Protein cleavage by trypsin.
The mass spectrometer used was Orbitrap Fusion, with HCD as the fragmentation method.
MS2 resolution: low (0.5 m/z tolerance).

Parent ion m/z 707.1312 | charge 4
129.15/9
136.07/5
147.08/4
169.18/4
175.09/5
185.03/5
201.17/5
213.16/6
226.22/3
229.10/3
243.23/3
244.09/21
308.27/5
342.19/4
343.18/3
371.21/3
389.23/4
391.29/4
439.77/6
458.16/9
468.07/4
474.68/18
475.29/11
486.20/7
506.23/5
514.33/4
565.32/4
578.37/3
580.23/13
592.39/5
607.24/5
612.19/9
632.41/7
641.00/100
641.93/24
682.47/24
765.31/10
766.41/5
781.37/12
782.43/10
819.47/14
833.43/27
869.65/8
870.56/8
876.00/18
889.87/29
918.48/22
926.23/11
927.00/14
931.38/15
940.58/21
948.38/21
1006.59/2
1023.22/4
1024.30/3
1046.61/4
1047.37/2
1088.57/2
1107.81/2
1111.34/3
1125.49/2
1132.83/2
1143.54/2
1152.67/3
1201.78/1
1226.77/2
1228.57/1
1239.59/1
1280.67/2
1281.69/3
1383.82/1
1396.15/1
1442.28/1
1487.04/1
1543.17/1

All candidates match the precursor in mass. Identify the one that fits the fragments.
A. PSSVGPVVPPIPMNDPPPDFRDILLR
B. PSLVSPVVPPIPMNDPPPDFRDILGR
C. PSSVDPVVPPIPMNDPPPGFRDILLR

It's C: PSSVDPVVPPIPMNDPPPGFRDILLR. Count of matched b and y ions: 8 for A, 11 for B and 19 for C.

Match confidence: 99%
Ion assignments: 175.09 (y1); 185.03 (b2); 201.17 (y3++); 244.09 (a3); 371.21 (b4); 458.16 (a5); 486.20 (b5); 514.33 (y4); 565.32 (b6-H2O); 580.23 (y15+++); 592.39 (y10++); 641.00 (y11++); 682.47 (b7 or y18+++); 781.37 (b8); 819.47 (y22+++); 869.65 (y15++); 926.23 (y16++); 1023.22 (y18++); 1088.57 (b11); 1280.67 (y11)